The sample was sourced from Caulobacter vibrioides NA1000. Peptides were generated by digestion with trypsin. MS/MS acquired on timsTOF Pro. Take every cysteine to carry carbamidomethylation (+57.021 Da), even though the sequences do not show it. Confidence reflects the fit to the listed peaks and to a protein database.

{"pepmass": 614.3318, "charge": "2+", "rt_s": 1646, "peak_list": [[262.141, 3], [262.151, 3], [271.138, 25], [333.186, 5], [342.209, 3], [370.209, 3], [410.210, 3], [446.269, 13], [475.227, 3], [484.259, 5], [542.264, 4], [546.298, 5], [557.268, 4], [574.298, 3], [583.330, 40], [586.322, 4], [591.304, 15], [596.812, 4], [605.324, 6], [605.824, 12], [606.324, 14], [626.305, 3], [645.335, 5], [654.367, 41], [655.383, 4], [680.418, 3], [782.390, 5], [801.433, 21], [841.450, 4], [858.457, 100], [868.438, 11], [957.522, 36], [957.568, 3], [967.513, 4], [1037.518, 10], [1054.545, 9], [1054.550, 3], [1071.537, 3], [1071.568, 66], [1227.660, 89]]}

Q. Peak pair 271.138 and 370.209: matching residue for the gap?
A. The spacing of 99.071 matches valine (V), whose residue mass is 99.068.

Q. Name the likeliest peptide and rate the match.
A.
1. GVNVGFAHIASR (99%)

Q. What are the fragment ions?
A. 262.151 = y2; 333.186 = y3; 446.269 = y4; 583.330 = y5; 654.367 = y6; 801.433 = y7; 858.457 = y8; 957.522 = y9; 1071.568 = y10; 271.138 = b3; 370.209 = b4; 574.298 = b6; 645.335 = b7; 782.390 = b8; 1054.545 = y10-NH3; 557.268 = b6-NH3; 546.298 = a6; 605.324 = p-H2O++; 605.824 = p-NH3++; 1227.660 = p; 606.324 = p-NH3++ isotope

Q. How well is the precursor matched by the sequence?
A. Compared with the calculated m/z (614.3333), the error amounts to -2.4 ppm.

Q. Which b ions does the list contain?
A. b3, b4, b6, b7 and b8.

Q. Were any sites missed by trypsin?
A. There are none.